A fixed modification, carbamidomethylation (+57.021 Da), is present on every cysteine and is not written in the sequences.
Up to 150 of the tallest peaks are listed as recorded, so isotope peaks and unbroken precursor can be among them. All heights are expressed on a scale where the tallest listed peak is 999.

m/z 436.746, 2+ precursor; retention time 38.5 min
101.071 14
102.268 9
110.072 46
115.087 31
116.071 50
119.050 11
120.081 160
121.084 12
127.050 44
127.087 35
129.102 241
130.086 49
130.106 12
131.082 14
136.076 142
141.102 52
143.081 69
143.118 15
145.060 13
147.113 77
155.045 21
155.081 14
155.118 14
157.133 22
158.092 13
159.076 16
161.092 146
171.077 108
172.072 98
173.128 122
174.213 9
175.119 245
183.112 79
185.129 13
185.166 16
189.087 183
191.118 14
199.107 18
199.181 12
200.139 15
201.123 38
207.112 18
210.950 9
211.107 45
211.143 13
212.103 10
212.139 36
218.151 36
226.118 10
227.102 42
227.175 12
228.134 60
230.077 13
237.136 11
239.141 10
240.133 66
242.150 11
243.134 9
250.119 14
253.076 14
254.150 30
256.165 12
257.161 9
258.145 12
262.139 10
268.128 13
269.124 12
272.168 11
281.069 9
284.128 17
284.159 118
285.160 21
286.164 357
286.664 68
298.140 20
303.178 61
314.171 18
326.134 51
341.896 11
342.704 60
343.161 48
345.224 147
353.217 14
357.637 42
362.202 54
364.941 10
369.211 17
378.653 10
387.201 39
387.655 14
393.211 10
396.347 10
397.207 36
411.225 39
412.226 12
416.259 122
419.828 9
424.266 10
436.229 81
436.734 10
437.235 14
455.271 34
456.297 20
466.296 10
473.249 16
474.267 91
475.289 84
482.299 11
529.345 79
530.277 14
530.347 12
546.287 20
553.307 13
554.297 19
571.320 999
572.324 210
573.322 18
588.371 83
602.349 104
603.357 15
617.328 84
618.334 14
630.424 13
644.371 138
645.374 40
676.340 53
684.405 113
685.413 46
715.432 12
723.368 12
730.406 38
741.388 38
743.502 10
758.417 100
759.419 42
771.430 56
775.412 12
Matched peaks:
175.119	y(1)
345.224	y(3)
474.267	y(4)
571.320	y(5)
286.164	y(5) 2+
684.405	y(6)
342.704	y(6) 2+
771.430	y(7)
189.087	b(2)
158.092	y(1)-NH3
553.307	y(5)-H2O
554.297	y(5)-NH3
171.077	b(2)-H2O
284.159	b(3)-H2O
161.092	a(2)
173.128	internal SL-CO
183.112	internal SL-H2O
199.107	internal PE-CO
201.123	internal SL
211.143	internal LP
227.102	internal PE
397.207	internal LPEG
285.160	b(3)-H2O 13C
286.664	y(5) 2+ 13C
572.324	y(5) 13C
573.322	y(5) 13C2
685.413	y(6) 13C
Proposed peptide: TSLPEGIR
Probability: 0.99
PTMs: none
Formula: C37H65N11O13
Calculated mass: 871.4763 Da
Backbone bonds with an ion: 6 of 7
Protein: Galectin (A0ABI8AAP9)
Location: 11-18
Precursor neutral mass: 871.477 Da
Residues the ladder does not order: G6-I7

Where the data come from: Sample species: Felis catus. The sample: strain: domestic short hair; material: kidney; health: AA amyloidosis with renal failure; setting: animal shelter. Proteins were cut into peptides with trypsin. Acquired on Q Exactive with HCD.